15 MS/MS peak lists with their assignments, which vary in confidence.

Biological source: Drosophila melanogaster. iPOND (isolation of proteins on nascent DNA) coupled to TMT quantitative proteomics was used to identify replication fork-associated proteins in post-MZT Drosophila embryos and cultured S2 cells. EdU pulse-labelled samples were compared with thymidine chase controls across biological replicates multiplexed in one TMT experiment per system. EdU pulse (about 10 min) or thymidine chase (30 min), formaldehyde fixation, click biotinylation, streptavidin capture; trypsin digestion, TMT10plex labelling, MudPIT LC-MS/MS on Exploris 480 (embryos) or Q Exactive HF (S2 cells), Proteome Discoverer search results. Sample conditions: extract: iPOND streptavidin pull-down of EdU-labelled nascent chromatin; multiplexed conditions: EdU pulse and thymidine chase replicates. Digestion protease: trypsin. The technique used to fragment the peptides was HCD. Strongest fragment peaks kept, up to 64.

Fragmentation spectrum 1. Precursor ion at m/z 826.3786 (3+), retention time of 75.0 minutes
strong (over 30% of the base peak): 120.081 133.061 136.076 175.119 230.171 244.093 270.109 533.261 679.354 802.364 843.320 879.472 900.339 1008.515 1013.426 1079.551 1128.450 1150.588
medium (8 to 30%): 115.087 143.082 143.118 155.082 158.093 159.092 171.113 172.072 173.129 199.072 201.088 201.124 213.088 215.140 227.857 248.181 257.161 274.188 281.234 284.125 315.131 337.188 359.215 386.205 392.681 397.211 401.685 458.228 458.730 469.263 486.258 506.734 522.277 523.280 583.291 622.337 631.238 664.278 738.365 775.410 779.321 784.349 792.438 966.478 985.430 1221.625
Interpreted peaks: y1 at 175.119, y2 at 274.188, y5 at 622.337, y6 at 679.354, y7 at 792.438, y8 at 879.472, y9 at 1008.515, y10 at 1079.551, y11 at 1150.588, y12 at 1221.625, b3 at 631.238, b5 at 843.320, b6 at 900.339, b7 at 1013.426, b8 at 1128.450, y1-NH3 at 158.093, y2-NH3 at 257.161, y7-NH3 at 775.410, b3-H3PO4 at 533.261, b5-CH4SO at 779.321, b6-H3PO4 at 802.364, a7 at 985.430, internal AA-CO at 115.087, internal AA at 143.082, internal GL-CO at 143.118, internal GL at 171.113, internal GN at 172.072, internal SL-CO at 173.129, internal AE at 201.088, internal SL at 201.124, internal PD at 213.088, internal DQ at 244.093, internal PDG at 270.109, internal DQA at 315.131, imm(F) at 120.081, cleaved tag at 230.171
Candidates:
1. [TMT6plex]-M[Oxidation]SS[Phospho]PDGLDQAAAESLGNSFVR - 0.70
2. [TMT6plex]-M[Oxidation]S[Phospho]SPDGLDQAAAESLGNSFVR - 0.30
Positional isomers that this scan does not fully resolve.

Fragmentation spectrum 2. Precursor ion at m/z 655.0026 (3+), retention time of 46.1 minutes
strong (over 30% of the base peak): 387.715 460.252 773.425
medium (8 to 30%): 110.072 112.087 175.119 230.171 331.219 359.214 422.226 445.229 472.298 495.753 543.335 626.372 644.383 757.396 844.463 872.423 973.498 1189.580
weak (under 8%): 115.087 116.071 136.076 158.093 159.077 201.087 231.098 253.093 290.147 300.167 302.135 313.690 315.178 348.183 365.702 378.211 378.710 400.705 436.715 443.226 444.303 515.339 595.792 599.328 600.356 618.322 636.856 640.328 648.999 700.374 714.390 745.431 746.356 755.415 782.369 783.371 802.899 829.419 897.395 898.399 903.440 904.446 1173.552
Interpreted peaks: y1 at 175.119, y4 at 460.252, y7++ at 387.715, y8++ at 445.229, y9++ at 495.753, y11++ at 595.792, y14++ at 746.356, y15++ at 802.899, b1 at 359.214, b2 at 472.298, b3 at 543.335, b4 at 644.383, b5 at 773.425, b6 at 844.463, b7 at 973.498, b9 at 1189.580, y1-NH3 at 158.093, y4-NH3 at 443.226, y5-NH3 at 599.328, y5-NH3++ at 300.167, y6-NH3 at 700.374, y7-NH3 at 757.396, y7-H2O++ at 378.710, y8-NH3 at 872.423, y8-NH3++ at 436.715, y11-NH3 at 1173.552, b4-H2O at 626.372, b5-H2O at 755.415, a1 at 331.219, a2 at 444.303, a3 at 515.339, a5 at 745.431, prec-H2O+++ at 648.999, internal GT at 159.077, internal EA at 201.087, internal TE at 231.098, internal ATE at 302.135, internal GTR at 315.178, imm(R-NH3) at 112.087, cleaved tag at 230.171
Candidates:
1. [TMT6plex]-ELATEAETN[Deamidated]GTRPTSR - 0.99

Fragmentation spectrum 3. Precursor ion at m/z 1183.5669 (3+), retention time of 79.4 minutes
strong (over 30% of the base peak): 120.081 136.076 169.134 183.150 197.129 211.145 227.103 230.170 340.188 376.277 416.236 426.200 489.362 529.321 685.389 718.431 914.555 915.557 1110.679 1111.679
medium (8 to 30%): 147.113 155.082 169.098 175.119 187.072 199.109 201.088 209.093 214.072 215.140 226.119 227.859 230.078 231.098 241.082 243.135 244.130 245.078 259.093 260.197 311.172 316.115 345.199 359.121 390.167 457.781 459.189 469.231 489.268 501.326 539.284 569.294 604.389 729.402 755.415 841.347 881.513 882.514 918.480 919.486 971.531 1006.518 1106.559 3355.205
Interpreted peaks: y1 at 376.277, y2 at 489.362, y3 at 604.389, y4 at 718.431, y6 at 914.555, y6++ at 457.781, y8 at 1110.679, b2 at 187.072, internal GAP at 226.119, internal PVN at 311.172, internal EEG at 316.115, internal LPE at 340.188, internal DEN at 359.121, internal PEY at 390.167, internal PVND at 426.200, internal EPLE at 469.231, internal PVNDI at 539.284, imm(F) at 120.081, imm(Y) at 136.076, cleaved tag at 230.170, y6 13C at 915.557, y8 13C at 1111.679
Candidates:
1. DALPEYSTFDENMEAEPLEEGAPVPVNDIK[TMT6plex] - 0.60

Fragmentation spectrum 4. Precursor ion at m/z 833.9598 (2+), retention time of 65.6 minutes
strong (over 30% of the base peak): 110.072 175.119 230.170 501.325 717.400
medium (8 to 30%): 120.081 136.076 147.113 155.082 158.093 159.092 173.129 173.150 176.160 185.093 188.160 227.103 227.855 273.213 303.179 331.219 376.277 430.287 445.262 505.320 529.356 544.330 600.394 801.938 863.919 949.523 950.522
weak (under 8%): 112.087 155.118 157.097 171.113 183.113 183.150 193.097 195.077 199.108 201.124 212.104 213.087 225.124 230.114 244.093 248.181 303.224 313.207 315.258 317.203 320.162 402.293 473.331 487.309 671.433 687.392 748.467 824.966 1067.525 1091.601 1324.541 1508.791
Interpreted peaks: y1 at 376.277, y2 at 505.320, y4 at 717.400, b1 at 331.219, b2 at 430.287, b3 at 501.325, b4 at 600.394, b7 at 949.523, y2-H2O at 487.309, a1 at 303.224, a2 at 402.293, a3 at 473.331, imm(F) at 120.081, cleaved tag at 230.170, b7 13C at 950.522
Candidates:
1. [TMT6plex]-TVAVFSDPDEK[TMT6plex] at M+1 - 0.99

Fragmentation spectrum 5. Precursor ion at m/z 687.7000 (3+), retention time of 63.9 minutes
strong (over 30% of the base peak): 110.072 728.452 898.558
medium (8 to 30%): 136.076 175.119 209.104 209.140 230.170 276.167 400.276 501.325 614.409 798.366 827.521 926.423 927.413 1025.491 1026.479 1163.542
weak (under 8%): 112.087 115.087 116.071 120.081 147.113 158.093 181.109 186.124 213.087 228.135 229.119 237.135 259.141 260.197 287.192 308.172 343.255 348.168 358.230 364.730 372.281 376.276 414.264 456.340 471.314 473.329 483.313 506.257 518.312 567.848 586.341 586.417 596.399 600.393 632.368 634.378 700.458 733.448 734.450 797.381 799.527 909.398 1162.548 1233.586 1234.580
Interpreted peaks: y1 at 175.119, y2 at 276.167, y4 at 506.257, y6 at 798.366, y7 at 927.413, y8 at 1026.479, y9 at 1163.542, y10 at 1234.580, b1 at 287.192, b2 at 400.276, b3 at 501.325, b4 at 614.409, b5 at 728.452, b6 at 827.521, b7 at 898.558, b8++ at 518.312, b9++ at 567.848, b10++ at 632.368, y1-NH3 at 158.093, y2-NH3 at 259.141, y7-H2O at 909.398, b3-H2O at 483.313, b4-H2O at 596.399, a2 at 372.281, a3 at 473.329, a4 at 586.417, a5 at 700.458, a6 at 799.527, internal AH-CO at 181.109, internal AH at 209.104, internal HV-CO at 209.140, internal IN at 228.135, internal VE at 229.119, internal HV at 237.135, internal VAH at 308.172, imm(H) at 110.072, imm(R-NH3) at 112.087, imm(Y) at 136.076, cleaved tag at 230.170
Candidates:
1. [TMT6plex]-GITINVAHVEYQ[Deamidated]TETR - 0.95

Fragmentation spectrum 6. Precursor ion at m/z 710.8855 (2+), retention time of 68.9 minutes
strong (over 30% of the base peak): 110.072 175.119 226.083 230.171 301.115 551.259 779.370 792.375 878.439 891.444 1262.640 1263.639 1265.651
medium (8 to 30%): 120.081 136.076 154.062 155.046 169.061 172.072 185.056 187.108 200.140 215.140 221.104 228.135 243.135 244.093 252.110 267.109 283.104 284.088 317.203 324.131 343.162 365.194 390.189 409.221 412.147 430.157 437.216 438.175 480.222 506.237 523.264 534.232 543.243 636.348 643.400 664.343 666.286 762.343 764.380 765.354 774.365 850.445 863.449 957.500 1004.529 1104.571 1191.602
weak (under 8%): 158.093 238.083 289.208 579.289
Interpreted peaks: y1 at 175.119, y9 at 957.500, y10 at 1104.571, b1 at 317.203, b6 at 792.375, b7 at 891.444, b8 at 1004.529, y1-NH3 at 158.093, b6-H2O at 774.365, a1 at 289.208, a6 at 764.380, a7 at 863.449, imm(F) at 120.081, cleaved tag at 230.171
Candidates:
1. [TMT6plex]-SFGD[Dehydrated]SSVLLER - 0.70
2. [TMT6plex]-SFGDS[Dehydrated]SVLLER - 0.10
3. [TMT6plex]-SFGDSS[Dehydrated]VLLER - 0.10
Positional isomers that this scan does not fully resolve.

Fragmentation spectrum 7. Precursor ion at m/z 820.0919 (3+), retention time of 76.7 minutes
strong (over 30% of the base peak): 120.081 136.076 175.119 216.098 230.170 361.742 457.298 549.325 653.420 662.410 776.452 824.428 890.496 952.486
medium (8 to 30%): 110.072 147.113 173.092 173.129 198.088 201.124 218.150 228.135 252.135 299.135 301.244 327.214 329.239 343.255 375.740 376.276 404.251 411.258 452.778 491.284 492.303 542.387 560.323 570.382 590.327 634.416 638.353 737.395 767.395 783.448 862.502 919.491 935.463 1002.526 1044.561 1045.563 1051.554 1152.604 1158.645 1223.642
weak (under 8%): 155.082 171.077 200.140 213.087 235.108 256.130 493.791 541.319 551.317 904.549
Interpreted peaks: y1 at 175.119, y5 at 590.327, y6 at 737.395, y7 at 824.428, y8 at 952.486, y9 at 1051.554, y10 at 1152.604, y11 at 1223.642, b1 at 343.255, b2 at 457.298, b3 at 570.382, b6 at 919.491, y8-NH3 at 935.463, b4-H3PO4 at 653.420, b7-H2O at 1002.526, a3 at 542.387, imm(F) at 120.081, cleaved tag at 230.170
Candidates:
1. [TMT6plex]-LNIT[Phospho]PATNTATVQSFSQSLR - 0.99

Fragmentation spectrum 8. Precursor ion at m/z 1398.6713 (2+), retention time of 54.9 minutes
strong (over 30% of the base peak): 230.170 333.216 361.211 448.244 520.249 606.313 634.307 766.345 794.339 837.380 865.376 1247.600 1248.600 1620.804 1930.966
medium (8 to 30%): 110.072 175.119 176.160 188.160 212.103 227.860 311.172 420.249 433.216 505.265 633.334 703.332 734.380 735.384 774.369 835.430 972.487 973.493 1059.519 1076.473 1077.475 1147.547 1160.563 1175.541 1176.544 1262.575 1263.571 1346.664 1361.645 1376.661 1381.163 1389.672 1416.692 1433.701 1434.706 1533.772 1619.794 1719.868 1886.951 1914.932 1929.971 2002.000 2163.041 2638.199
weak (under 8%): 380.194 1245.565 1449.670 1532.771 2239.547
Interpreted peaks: y1 at 175.119, y5 at 433.216, y6 at 520.249, y7 at 633.334, y8 at 734.380, y9 at 835.430, y10 at 972.487, y11 at 1059.519, y12 at 1160.563, y13 at 1247.600, y14 at 1346.664, y15 at 1433.701, y16 at 1532.771, y17 at 1619.794, y20 at 1929.971, b1 at 361.211, b2 at 448.244, b3 at 505.265, b4 at 634.307, b5 at 794.339, b6 at 865.376, b8 at 1076.473, b9 at 1175.541, b10 at 1262.575, b11 at 1361.645, a1 at 333.216, a2 at 420.249, a4 at 606.313, a5 at 766.345, a6 at 837.380, a9 at 1147.547, internal PN at 212.103, internal PNV at 311.172, imm(H) at 110.072, cleaved tag at 230.170, y8 13C at 735.384, y10 13C at 973.493, b8 13C at 1077.475, b9 13C at 1176.544, y13 13C at 1248.600, b10 13C at 1263.571, y15 13C at 1434.706, y16 13C at 1533.772, y17 13C at 1620.804, y20 13C at 1930.966
Candidates:
1. [TMT6plex]-MSGEC[Carbamidomethyl]APNVSVSVSTSHTTISGGGSR at M+2 - 0.99

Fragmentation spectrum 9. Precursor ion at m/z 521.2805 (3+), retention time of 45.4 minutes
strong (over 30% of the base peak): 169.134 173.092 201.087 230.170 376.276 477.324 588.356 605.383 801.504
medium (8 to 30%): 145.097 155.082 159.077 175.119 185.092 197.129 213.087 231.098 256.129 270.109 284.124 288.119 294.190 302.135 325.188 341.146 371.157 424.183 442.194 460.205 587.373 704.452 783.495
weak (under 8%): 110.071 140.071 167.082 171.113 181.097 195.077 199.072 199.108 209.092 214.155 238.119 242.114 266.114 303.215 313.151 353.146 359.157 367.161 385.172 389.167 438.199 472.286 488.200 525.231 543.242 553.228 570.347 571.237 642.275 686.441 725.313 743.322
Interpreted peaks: y1 at 376.276, y2 at 477.324, y3 at 605.383, y4 at 704.452, y5 at 801.504, b2 at 201.087, b3 at 288.119, b4 at 359.157, b5 at 488.200, y3-H2O at 587.373, y3-NH3 at 588.356, y3-H2O++ at 294.190, y4-H2O at 686.441, y5-H2O at 783.495, b3-H2O at 270.109, b4-H2O at 341.146, b6-H2O at 571.237, b7-H2O at 642.275, b8-H2O at 743.322, a2 at 173.092, a5 at 460.205, internal SA at 159.077, internal PV-CO at 169.134, internal TP-CO at 171.113, internal TP-H2O at 181.097, internal PV at 197.129, internal TP at 199.108, internal ET-H2O at 213.087, internal ET at 231.098, internal AET-H2O at 284.124, internal AET at 302.135, internal PVQ at 325.188, internal SAET at 389.167, cleaved tag at 230.170
Candidates:
1. AESAETATPVQTK[TMT6plex] - 0.99

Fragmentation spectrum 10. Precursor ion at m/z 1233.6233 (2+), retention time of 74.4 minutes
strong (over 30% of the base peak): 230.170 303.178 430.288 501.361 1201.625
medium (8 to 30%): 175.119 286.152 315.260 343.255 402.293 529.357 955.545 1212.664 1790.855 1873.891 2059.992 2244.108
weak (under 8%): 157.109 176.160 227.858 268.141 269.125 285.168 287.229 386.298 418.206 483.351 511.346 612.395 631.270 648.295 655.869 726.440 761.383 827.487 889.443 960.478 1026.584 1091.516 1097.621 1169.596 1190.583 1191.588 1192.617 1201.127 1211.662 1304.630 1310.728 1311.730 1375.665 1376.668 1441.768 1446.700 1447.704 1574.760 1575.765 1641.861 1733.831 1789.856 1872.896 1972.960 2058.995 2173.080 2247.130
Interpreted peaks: y1 at 175.119, y2 at 303.178, y3 at 418.206, y5 at 648.295, y6 at 761.383, y7 at 889.443, y8 at 960.478, y9 at 1091.516, y10 at 1190.583, y11 at 1304.630, y12 at 1375.665, y13 at 1446.700, y14 at 1574.760, y17 at 1789.856, b1 at 343.255, b2 at 430.288, b3 at 529.357, y1-H2O at 157.109, y2-H2O at 285.168, y2-NH3 at 286.152, y5-NH3 at 631.270, y18-CH4SO at 1872.896, y20-CH4SO at 2058.995, b3-H2O at 511.346, b4-CH4SO at 612.395, b6-CH4SO at 726.440, b7-CH4SO at 827.487, b8-CH4SO at 955.545, b9-CH4SO at 1026.584, b10-CH4SO at 1097.621, b11-CH4SO at 1211.662, b12-CH4SO at 1310.728, b13-CH4SO at 1441.768, a1 at 315.260, a2 at 402.293, a3 at 501.361, prec-CH4SO++ at 1201.127, cleaved tag at 230.170, y10 13C at 1191.588, prec-CH4SO++ 13C at 1201.625, b11-CH4SO 13C at 1212.664, b12-CH4SO 13C at 1311.730, y12 13C at 1376.668, y13 13C at 1447.704, y14 13C at 1575.765, y17 13C at 1790.855, y18-CH4SO 13C at 1873.891, y20-CH4SO 13C at 2059.992
Candidates:
1. [TMT6plex]-ISVM[Oxidation]GGTQAANVMAQITEDQR at M+1 - 0.99

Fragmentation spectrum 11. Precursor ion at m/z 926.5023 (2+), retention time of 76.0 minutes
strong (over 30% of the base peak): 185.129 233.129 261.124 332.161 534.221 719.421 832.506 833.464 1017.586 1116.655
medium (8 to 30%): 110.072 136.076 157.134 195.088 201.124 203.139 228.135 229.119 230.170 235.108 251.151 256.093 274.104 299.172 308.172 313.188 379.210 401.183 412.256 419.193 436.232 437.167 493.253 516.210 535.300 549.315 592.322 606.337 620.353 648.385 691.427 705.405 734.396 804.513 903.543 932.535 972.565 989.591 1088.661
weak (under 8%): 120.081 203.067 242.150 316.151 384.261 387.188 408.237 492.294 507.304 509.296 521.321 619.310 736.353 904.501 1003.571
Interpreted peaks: y2 at 203.139, y7 at 736.353, b2 at 185.129, b5 at 412.256, b8 at 719.421, b9 at 832.506, b10 at 903.543, b11 at 1017.586, b11++ at 509.296, b12 at 1116.655, y4-H2O at 387.188, a2 at 157.134, a5 at 384.261, a8 at 691.427, a9 at 804.513, a11 at 989.591, a12 at 1088.661, internal AVG at 228.135, internal GAI at 242.150, internal ASD-H2O at 256.093, internal ASD at 274.104, internal LAN at 299.172, internal IGH at 308.172, internal SDL at 316.151, internal PYA at 332.161, internal AIGH at 379.210, internal PYAS at 419.193, internal HLAN at 436.232, internal YASD at 437.167, internal PYASD at 534.221, imm(H) at 110.072, imm(Y) at 136.076
Candidates:
1. LAVGAIGHLANVPYASDLA - 0.90

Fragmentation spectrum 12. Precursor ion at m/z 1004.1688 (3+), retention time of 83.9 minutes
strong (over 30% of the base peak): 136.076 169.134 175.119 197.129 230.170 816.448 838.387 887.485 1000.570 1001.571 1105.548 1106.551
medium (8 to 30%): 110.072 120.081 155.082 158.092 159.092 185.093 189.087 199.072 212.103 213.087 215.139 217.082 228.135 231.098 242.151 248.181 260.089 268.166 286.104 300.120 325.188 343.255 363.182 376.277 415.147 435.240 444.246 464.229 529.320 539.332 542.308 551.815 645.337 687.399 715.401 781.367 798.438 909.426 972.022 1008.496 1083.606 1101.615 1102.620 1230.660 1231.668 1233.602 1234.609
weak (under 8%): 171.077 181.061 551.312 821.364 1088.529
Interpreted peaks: y1 at 175.119, y3 at 363.182, y4 at 464.229, y7 at 781.367, y8 at 838.387, y9 at 909.426, y10 at 1008.496, y11 at 1105.548, y12 at 1233.602, b1 at 343.255, b3 at 529.320, b4 at 715.401, b5 at 816.448, b6 at 887.485, b7 at 1000.570, b8 at 1101.615, b9 at 1230.660, y1-NH3 at 158.092, y8-NH3 at 821.364, y11-NH3 at 1088.529, b5-H2O at 798.438, b8-H2O at 1083.606, internal GP at 155.082, internal PV-CO at 169.134, internal ES-CO at 189.087, internal PV at 197.129, internal ES-H2O at 199.072, internal GPG at 212.103, internal TE-H2O at 213.087, internal LT at 215.139, internal ES at 217.082, internal VAG at 228.135, internal TE at 231.098, internal LQ at 242.151, internal PVA at 268.166, internal QPV at 325.188, imm(Y) at 136.076, imm(W) at 159.092, cleaved tag at 230.170, b7 13C at 1001.571, b8 13C at 1102.620, y11 13C at 1106.551, b9 13C at 1231.668, y12 13C at 1234.609
Candidates:
1. [TMT6plex]-IGEWTALTESESELQPVAGPGYTGMR at M+2 - 0.99

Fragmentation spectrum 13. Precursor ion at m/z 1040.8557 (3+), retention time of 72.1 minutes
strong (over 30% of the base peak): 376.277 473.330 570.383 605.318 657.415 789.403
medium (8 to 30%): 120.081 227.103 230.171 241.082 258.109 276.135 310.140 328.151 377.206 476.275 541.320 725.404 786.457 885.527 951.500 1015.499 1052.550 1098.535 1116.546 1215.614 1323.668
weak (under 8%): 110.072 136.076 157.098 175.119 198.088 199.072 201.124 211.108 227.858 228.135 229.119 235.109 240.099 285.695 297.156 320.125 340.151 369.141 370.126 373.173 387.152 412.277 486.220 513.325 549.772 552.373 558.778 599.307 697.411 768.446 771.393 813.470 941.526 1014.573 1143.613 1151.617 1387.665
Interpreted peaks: y1 at 376.277, y2 at 473.330, y3 at 570.383, y3++ at 285.695, y4 at 657.415, y5 at 786.457, y6 at 885.527, y7 at 1014.573, y8 at 1143.613, b1 at 377.206, b2 at 476.275, b3 at 605.318, b5 at 789.403, b7 at 1015.499, b8 at 1116.546, b9 at 1215.614, b11 at 1387.665, y3-H2O at 552.373, y5-H2O at 768.446, b2-CH4SO at 412.277, b3-CH4SO at 541.320, b5-CH4SO at 725.404, b5-H2O at 771.393, b7-CH4SO at 951.500, b8-CH4SO at 1052.550, b8-H2O at 1098.535, b9-CH4SO at 1151.617, b11-CH4SO at 1323.668, internal VG at 157.098, internal TV at 201.124, internal VE-H2O at 211.108, internal EP at 227.103, internal VQ at 228.135, internal VE at 229.119, internal QE-H2O at 240.099, internal QE at 258.109, internal FQ at 276.135, internal PET-H2O at 310.140, internal GDF at 320.125, internal PET at 328.151, internal QEE-H2O at 369.141, internal TVGD at 373.173, internal QEE at 387.152, internal VQEE at 486.220, imm(F) at 120.081, cleaved tag at 230.171
Candidates:
1. [TMT6plex]-M[Oxidation]VEPSPETVGDFQSVQEEVESPPK[TMT6plex] at M+1 - 0.99

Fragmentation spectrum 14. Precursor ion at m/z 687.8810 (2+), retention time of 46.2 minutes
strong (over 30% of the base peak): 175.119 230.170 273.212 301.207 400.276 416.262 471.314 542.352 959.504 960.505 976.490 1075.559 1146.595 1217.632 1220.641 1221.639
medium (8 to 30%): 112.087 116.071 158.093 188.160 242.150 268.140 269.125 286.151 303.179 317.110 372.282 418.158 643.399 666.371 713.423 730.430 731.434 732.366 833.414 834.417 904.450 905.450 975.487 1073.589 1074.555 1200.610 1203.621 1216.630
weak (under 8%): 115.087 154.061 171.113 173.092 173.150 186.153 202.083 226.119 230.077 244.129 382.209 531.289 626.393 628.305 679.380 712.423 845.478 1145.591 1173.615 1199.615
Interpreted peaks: y1 at 175.119, y2 at 303.179, y3 at 416.262, y4 at 531.289, y6 at 732.366, y7 at 833.414, y8 at 904.450, y9 at 975.487, y10 at 1074.555, b1 at 301.207, b2 at 400.276, b3 at 471.314, b4 at 542.352, b5 at 643.399, b6 at 730.430, b8 at 959.504, y1-NH3 at 158.093, y2-NH3 at 286.151, y5-NH3 at 628.305, b6-H2O at 712.423, a1 at 273.212, a2 at 372.282, internal VA at 171.113, internal AT at 173.092, internal SN at 202.083, internal AAT-H2O at 226.119, internal ND at 230.077, internal LQ at 242.150, internal AAT at 244.129, internal SND at 317.110, internal TSND at 418.158, imm(R-NH3) at 112.087, cleaved tag at 230.170
Candidates:
1. [TMT6plex]-AVAATSNDLQR - 0.75

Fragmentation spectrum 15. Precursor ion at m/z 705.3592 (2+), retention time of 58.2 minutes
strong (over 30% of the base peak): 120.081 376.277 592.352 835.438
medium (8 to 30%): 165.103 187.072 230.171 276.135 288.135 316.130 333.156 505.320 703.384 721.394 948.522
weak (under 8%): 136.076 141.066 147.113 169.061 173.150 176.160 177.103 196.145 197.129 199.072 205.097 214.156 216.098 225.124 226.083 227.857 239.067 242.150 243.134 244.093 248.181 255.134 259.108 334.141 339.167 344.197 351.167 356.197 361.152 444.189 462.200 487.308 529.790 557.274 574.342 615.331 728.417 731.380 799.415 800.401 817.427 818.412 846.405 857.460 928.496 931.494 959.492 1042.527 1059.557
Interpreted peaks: y1 at 376.277, y2 at 505.320, y3 at 592.352, y4 at 721.394, y5 at 835.438, y6 at 948.522, b2 at 187.072, b3 at 334.141, b4 at 462.200, y2-H2O at 487.308, y3-H2O at 574.342, y4-H2O at 703.384, y5-H2O at 817.427, y5-NH3 at 818.412, y6-NH3 at 931.494, y7-NH3 at 1059.557, y7-H2O++ at 529.790, b2-H2O at 169.061, b3-H2O at 316.130, b4-H2O at 444.189, b5-H2O at 557.274, internal GF-CO at 177.103, internal GF at 205.097, internal QL-CO at 214.156, internal NE-CO at 216.098, internal NE-H2O at 226.083, internal QL at 242.150, internal NE at 244.093, internal FQ at 276.135, internal GFQ at 333.156, internal QLN at 356.197, imm(F) at 120.081, cleaved tag at 230.171
Candidates:
1. EGFQLNESEK[TMT6plex] - 0.99